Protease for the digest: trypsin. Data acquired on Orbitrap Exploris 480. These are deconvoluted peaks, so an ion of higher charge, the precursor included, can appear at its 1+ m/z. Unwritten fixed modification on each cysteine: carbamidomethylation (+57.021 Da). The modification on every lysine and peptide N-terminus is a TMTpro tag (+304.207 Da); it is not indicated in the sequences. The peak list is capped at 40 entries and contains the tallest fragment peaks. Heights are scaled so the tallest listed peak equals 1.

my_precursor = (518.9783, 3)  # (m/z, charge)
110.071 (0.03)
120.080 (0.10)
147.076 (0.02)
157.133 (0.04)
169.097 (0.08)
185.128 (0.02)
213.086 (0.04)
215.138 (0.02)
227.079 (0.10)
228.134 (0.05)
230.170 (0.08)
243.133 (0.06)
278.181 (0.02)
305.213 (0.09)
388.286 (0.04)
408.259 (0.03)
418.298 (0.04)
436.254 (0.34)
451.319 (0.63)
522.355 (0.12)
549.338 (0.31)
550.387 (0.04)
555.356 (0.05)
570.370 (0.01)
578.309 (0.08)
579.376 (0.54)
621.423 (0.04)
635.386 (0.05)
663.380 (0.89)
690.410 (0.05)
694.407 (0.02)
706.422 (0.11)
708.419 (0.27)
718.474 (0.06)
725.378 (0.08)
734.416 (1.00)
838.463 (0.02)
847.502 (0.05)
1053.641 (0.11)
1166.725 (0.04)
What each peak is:
- 451.319: y1
- 522.355: y2
- 579.376: y3
- 708.419: y4
- 436.254: b1
- 549.338: b2
- 663.380: b3
- 734.416: b4
- 847.502: b5
- 690.410: y4-18
- 408.259: a1
- 635.386: a3
- 706.422: a4
- 157.133: internal-AL-28
- 185.128: internal-AL
- 215.138: internal-LE-28
- 228.134: internal-LN
- 243.133: internal-LE
- 305.213: cleaved tag
Candidates: {"MLNALEGAK": "99%"}
PTMs: only the fixed ones
Elemental formula: C56[13C]14H121N13[15N]4O19S
Calculated monoisotopic mass: 1553.9096 Da
Precursor error: +2.2 ppm
Intensity explained: 81%
Bonds covered: 8 of 8
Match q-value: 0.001
Order not shown by the fragments: none